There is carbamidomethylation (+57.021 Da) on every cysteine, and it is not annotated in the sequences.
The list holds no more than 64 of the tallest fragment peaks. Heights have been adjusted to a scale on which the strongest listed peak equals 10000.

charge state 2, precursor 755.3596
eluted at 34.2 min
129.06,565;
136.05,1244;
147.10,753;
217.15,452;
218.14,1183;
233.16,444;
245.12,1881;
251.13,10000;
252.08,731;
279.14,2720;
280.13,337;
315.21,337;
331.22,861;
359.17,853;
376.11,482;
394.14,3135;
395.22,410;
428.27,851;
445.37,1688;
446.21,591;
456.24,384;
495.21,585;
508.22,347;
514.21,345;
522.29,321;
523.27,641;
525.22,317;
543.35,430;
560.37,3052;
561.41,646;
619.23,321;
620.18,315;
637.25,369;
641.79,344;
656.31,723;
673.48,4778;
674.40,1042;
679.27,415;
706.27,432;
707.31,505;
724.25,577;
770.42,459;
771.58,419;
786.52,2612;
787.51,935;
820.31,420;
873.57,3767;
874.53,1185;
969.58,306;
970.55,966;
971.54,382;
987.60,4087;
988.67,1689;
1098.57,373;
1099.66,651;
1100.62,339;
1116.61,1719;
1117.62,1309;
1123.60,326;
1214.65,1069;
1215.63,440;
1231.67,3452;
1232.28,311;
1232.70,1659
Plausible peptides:
* DYDENSLLDNLAK (prob. 99%)
Modified residues: none
Calculated mass: 1508.6995 Da
Intensity explained: 84%
Taxon: Nitrosopumilus maritimus
Precursor neutral mass: 1508.705 Da
Fragment annotation: 251.13 = a(2)+; 673.48 = y(6)+; 987.60 = y(9)+; 873.57 = y(8)+; 1231.67 = y(11)+; 394.14 = b(3)+; 560.37 = y(5)+; 279.14 = b(2)+; 786.52 = y(7)+; 1116.61 = y(10)+; 988.67 = y(9)+ isotope; 445.37 = y(4)+; 1117.62 = y(10)+ isotope; 136.05 = Imm-Y; 874.53 = y(8)+ isotope; 218.14 = y(2)+; 1214.65 = y(11)-NH3+; 674.40 = y(6)+ isotope; 970.55 = y(9)-NH3+; 787.51 = y(7)+ isotope; 331.22 = y(3)+; 428.27 = y(4)-NH3+ or y(8)-H2O++; 147.10 = y(1)+; 1099.66 = y(10)-NH3+; 561.41 = y(5)+ isotope; 523.27 = b(4)+; 446.21 = y(4)+ isotope; 495.21 = a(4)+; 724.25 = b(6)+; 129.06 = y(1)-H2O+; 707.31 = b(6)-NH3+; 376.11 = b(3)-H2O+; 1215.63 = y(11)-NH3+ isotope; 706.27 = b(6)-H2O+; 543.35 = y(5)-NH3+; 820.31 = b(7)-NH3+; 395.22 = b(3)+ isotope; 971.54 = y(9)-NH3+ isotope; 1098.57 = y(10)-H2O+; 637.25 = b(5)+; 1100.62 = y(10)-NH3+ isotope; 619.23 = b(5)-H2O+; 969.58 = y(9)-H2O+

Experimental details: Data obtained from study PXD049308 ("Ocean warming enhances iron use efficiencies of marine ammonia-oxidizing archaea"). Species: Nitrosopumilus maritimus SCM1. Conditions of this sample: strain: SCM1; material: whole cells; medium: trace metal clean medium with 1 mM ammonia. Protease for the digest: trypsin. Instrument: Orbitrap Fusion. Expect fragment mass errors of up to 0.5 m/z.